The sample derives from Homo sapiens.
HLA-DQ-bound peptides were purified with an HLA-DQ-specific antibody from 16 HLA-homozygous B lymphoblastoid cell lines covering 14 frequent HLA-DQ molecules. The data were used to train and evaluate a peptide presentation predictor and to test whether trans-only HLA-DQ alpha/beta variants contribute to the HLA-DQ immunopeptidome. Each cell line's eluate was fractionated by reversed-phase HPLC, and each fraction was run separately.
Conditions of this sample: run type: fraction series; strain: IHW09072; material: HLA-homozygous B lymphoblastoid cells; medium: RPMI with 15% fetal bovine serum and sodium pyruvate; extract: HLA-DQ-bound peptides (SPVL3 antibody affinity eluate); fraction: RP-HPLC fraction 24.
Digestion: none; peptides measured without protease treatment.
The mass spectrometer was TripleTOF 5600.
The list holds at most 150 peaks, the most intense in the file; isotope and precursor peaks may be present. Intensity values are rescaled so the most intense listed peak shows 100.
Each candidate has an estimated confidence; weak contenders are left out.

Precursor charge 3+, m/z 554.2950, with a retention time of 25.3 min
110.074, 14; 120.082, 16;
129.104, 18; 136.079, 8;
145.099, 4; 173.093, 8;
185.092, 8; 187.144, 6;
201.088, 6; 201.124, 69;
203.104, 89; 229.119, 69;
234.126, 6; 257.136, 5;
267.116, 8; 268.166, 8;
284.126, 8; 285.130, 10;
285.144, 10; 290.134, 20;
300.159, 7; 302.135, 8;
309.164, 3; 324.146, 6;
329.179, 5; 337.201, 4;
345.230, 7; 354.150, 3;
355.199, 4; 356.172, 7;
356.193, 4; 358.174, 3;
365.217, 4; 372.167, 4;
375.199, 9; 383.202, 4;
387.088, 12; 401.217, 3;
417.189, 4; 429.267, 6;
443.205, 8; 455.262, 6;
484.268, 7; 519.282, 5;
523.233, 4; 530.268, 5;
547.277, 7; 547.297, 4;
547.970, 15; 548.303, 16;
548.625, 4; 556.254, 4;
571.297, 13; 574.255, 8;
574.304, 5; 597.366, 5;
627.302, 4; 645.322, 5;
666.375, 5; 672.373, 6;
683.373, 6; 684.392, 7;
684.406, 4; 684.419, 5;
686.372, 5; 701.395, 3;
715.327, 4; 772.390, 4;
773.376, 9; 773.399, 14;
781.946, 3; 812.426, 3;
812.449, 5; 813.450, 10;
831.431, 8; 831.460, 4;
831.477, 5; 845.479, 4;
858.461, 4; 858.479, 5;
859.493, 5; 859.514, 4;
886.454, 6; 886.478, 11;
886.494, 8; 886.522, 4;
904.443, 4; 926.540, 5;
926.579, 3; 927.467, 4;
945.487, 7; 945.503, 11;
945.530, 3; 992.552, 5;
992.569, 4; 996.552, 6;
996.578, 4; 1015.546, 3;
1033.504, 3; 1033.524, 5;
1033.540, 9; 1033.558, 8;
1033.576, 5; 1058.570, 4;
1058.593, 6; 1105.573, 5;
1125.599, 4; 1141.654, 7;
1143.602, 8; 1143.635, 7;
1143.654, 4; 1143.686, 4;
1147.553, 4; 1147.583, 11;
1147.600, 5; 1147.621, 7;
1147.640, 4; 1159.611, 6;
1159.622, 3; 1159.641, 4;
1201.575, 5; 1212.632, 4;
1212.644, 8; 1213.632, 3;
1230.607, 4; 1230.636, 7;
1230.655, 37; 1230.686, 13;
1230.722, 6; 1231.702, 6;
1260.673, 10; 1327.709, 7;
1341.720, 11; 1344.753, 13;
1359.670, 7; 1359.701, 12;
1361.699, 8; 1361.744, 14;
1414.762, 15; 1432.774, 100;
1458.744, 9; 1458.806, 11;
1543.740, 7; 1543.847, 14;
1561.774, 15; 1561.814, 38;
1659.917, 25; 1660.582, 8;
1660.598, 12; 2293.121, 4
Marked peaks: 203.104 = y2, 290.134 = y3, 574.255 = y5, 645.322 = y6, 773.399 = y7, 886.478 = y8, 1033.540 = y9, 1147.583 = y10, 574.304 = y10^2, 1260.673 = y11, 1361.699 = y12, 1432.774 = y13, 1561.814 = y14, 229.119 = b2, 300.159 = b3, 401.217 = b4, 686.372 = b12^2, 1458.744 = b13, 185.092 = y2-H2O, 556.254 = y5-H2O, 627.302 = y6-H2O, 1015.546 = y9-H2O, 672.373 = y12-H2O^2, 1414.762 = y13-H2O, 1543.740 = y14-H2O, 772.390 = y14-H2O^2, 383.202 = b4-H2O, 201.124 = a2, 548.625 = precursor-NH3^3, 145.099 = internal AT-CO, 173.093 = internal AT, 201.088 = internal EA, 257.136 = internal HF-CO, 284.126 = internal EAT-H2O, 285.130 = internal HF, 302.135 = internal EAT, 329.179 = internal TLN, 337.201 = internal KAH, 354.150 = internal HFS-H2O, 356.172 = internal AHF, 372.167 = internal HFS, 375.199 = internal LNF, 443.205 = internal AHFS, 484.268 = internal KAHF, 110.074 = immonium H, 120.082 = immonium F
Call: VEATLNFLKAHFSPS, probability 99%
Modifications: none | Theoretical neutral mass: 1659.8621 Da | Precursor mass error: +0.7 ppm | Matched intensity: 48% | Cleavages seen: 12 of 14 | Protein: Sulfhydryl oxidase 1 (QSOX1, O00391) | Measured neutral mass: 1659.863 Da